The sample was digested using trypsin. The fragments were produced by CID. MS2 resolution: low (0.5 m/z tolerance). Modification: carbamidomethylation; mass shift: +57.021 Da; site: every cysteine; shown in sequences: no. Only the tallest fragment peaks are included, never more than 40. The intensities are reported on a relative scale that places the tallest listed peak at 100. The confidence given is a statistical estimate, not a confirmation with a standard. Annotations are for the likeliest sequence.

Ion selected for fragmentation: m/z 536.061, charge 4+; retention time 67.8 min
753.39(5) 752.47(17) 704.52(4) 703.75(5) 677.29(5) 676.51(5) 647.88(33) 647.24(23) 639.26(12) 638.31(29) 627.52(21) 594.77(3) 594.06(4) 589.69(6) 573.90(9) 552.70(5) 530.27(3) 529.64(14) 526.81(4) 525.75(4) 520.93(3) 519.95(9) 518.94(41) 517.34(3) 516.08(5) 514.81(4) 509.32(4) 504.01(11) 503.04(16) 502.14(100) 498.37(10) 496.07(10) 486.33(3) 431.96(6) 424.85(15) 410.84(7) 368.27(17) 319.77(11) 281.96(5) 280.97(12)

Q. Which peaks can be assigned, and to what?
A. 486.33 = y4, 573.90 = y9^2+, 647.24 = y10^2+ +F, 752.47 = y12^2+ +PI, 502.14 = y12^3+, 638.31 = b6, 319.77 = b6^2+, 424.85 = b8^2+ +PI, 498.37 = b9^2+ +F, 368.27 = b7^2+ or y3-NH3, 639.26 = b6 iso1

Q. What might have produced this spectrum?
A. ISRPIAPIFIRDFETLPR (very high, 99%)